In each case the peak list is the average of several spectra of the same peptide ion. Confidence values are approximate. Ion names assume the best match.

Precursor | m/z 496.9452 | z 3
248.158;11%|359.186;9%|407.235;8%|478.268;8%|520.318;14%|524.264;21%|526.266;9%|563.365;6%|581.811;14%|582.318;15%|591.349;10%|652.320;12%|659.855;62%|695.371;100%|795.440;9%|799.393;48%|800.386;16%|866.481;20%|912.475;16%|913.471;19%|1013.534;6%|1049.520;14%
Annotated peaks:
248.158  y2
359.186  y3-18
407.235  internal GVLH
524.264  y4
526.266  internal HIFQ
581.811  y9^2
582.318  y9^2 isotope
652.320  y5
659.855  y11^2
695.371  y12^2
799.393  y6
800.386  y6 isotope
912.475  y7
1049.520  y8
Peptide call: VAGVLHIFQFETK
Match confidence: 99%
Modifications: none
Bond coverage: 9 of 12

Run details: The sample was taken from Zea mays. The fragmentation method was CID.